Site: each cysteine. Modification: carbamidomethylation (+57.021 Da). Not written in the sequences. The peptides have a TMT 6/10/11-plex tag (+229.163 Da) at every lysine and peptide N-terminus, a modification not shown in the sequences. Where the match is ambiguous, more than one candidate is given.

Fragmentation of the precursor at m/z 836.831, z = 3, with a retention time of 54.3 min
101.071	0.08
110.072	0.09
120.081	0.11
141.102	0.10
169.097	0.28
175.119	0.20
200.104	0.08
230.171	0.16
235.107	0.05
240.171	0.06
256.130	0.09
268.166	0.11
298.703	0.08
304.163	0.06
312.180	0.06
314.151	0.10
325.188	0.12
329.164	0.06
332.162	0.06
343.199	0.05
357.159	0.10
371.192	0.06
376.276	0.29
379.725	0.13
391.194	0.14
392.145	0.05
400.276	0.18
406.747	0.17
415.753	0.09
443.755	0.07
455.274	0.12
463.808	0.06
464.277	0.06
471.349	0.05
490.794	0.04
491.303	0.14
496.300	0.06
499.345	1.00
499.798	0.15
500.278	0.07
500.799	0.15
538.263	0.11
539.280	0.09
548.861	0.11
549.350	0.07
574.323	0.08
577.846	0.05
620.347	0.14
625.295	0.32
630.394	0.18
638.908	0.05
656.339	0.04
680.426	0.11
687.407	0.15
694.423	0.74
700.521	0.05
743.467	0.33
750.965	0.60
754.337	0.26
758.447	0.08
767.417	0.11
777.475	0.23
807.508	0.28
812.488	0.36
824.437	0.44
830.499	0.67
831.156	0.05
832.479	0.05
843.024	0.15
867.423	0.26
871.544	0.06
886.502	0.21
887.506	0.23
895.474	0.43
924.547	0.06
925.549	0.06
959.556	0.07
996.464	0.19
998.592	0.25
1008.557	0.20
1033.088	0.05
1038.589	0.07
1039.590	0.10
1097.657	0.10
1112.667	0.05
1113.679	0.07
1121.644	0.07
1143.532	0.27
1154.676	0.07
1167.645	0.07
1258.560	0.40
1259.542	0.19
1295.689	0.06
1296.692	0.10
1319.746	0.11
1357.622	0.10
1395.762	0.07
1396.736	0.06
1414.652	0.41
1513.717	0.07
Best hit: LKPEGLYQLLAGFEDK
Match probability: 99%
PTMs: only the fixed ones | Elemental formula: C109[13C]12H193N22[15N]3O31 | Intensity explained: 29% | Source protein: Inosine triphosphate pyrophosphatase (Itpa, D3ZW55) | Species: Rattus norvegicus | Stretches of unproven order: L1-K2, P3-E4, G5-L6
Annotated peaks:
376.276 → y1
491.303 → y2
620.347 → y3
767.417 → y4
824.437 → y5
895.474 → y6
1008.557 → y7
1121.644 → y8
700.521 → b2
463.808 → b4++
548.861 → b6++
630.394 → b7++
694.423 → b8++
750.965 → b9++
807.508 → b10++
843.024 → b11++
871.544 → b12++
831.156 → precursor-NH3+++
392.145 → internal-FED
101.071 → immonium Q
120.081 → immonium F
230.171 → whole tag
Another precursor seems to contribute: VAVPFSPAVGVDFELESFSER [z=3] - y1 175.119, y2 304.163, y3 391.194, b2 400.276, b3 499.345, y4 538.263, y5 625.295, b5 743.467, y6 754.337, b6 830.499, y7 867.423, y8 996.464, b8 998.592, b9 1097.657, y9 1143.532, b10 1154.676, y10 1258.560, y11 1357.622, y12 1414.652, y13 1513.717

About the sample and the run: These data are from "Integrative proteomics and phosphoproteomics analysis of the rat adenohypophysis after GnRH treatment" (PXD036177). organism=Rattus norvegicus. Digested with trypsin. Acquisition: HCD on Q Exactive HF.